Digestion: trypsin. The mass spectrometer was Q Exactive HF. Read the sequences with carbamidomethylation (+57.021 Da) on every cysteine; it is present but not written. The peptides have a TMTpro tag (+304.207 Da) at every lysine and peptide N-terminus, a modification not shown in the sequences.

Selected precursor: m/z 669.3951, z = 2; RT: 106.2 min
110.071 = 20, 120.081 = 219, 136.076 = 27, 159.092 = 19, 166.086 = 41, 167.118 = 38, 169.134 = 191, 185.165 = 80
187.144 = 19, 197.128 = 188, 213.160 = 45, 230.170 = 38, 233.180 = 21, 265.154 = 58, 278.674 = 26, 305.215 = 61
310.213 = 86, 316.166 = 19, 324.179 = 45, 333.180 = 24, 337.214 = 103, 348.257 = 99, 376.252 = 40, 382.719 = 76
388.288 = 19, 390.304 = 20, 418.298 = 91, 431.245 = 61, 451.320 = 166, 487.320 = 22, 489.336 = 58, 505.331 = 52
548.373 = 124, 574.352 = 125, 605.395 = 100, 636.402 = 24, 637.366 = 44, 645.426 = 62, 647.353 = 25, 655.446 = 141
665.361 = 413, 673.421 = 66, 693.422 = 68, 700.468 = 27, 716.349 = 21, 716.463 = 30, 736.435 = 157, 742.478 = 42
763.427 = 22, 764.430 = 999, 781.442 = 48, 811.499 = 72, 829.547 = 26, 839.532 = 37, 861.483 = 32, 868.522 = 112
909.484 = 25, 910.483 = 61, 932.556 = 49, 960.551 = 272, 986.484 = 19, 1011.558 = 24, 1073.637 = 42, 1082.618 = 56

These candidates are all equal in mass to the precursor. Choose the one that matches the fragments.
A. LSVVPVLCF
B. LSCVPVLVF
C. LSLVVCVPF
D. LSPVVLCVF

The peptide is LSCVPVLVF (B). A count of matched b and y ions gives 3 for A, 9 for B, 3 for C and 5 for D.

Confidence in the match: high, 99%
Assigned peaks: F immonium (120.081) | y1+ (166.086) | internal-VP-CO (169.134) | internal-VL-CO (185.165) | internal-VP (197.128) | internal-VL (213.160) | y2+ (265.154) | cleaved tag (305.215) | internal-PVL (310.213) | a1+ (390.304) | b1+ (418.298) | b2-H2O+ (487.320) | b2+ (505.331) | a3+ (637.366) | b3-H2O+ (647.353) | b3+ (665.361) | a4+ (736.435) | b4+ (764.430) | b5+ (861.483) | a6+ (932.556) | b6+ (960.551) | b7+ (1073.637)